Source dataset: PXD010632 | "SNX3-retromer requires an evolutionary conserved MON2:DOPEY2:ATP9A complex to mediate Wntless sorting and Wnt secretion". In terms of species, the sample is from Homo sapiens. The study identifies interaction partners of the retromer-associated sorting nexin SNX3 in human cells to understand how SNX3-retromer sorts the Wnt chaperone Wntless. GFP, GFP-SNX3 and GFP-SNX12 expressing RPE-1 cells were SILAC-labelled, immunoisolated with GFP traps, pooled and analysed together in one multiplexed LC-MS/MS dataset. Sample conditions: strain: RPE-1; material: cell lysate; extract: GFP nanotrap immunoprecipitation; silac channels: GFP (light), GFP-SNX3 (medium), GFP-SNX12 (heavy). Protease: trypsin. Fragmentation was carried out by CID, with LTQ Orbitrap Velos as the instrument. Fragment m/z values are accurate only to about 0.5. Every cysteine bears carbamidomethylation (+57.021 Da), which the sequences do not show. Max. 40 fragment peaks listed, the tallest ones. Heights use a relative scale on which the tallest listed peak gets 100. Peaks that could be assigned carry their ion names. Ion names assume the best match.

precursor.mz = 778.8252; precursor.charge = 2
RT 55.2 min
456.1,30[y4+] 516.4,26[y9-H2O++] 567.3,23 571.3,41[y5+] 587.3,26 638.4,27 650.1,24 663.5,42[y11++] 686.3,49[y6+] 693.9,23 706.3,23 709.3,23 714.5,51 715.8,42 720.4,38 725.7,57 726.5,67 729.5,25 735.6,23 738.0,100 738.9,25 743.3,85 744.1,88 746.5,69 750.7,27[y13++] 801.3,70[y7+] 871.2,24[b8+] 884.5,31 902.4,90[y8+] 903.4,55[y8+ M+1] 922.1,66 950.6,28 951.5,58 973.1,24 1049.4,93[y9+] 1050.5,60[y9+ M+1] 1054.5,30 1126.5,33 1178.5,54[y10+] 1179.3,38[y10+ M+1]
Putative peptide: GSSFEM(+15.99)TDDDSAIR(+10.01) [firm, 99%]
Chemical formula: C55[13C]6H95N13[15N]4O28S | Explained intensity: 39% | Cleavages seen: 9 of 13 | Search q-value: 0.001 | From protein: ATP-dependent RNA helicase DHX30 (DHX30, Q7L2E3) | Position in protein: 224-237 | Species: Homo sapiens